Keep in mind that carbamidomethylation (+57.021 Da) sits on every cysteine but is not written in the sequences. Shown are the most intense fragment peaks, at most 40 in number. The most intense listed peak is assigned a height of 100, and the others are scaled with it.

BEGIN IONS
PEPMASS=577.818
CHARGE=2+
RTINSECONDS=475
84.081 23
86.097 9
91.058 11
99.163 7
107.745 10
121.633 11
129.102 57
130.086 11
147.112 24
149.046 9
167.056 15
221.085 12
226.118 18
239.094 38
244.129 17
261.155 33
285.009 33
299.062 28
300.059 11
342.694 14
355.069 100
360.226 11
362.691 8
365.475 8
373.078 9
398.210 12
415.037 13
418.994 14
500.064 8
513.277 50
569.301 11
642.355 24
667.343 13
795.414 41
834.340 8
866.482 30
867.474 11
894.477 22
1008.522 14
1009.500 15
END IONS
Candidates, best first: {"AGLRDPGQVNK": 0.99}
Mods: none | Monoisotopic mass: 1153.6204 Da | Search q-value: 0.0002 | Protein: Heme haloperoxidase family profile domain-containing protein (ASPBRDRAFT_192007, A0A1L9UVW2) | Protein positions: 83-93 | Protein's organism: Aspergillus brasiliensis | Observed mass: 1153.621 Da
What each peak is: imm. K-NH3 = 84.081, imm. L/I = 86.097, y1-H2O = 129.102, y1-NH3 = 130.086, y1 = 147.112, y2-NH3 = 244.129, y2 = 261.155, y3 = 360.226, b8++ = 398.210, b5 = 513.277, precursor-NH3++ = 569.301, y6 = 642.355, b7 = 667.343, b8 = 795.414, a9 = 866.482, b9 = 894.477, b10 = 1008.522

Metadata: Biological source: Aspergillus brasiliensis CBS 101740. Sample details: strain: CBS 101740; material: conidia; treatment: untreated control; dose: 0 J/cm2. The proteins had been digested by trypsin. Tandem mass spectra were obtained on Q Exactive HF.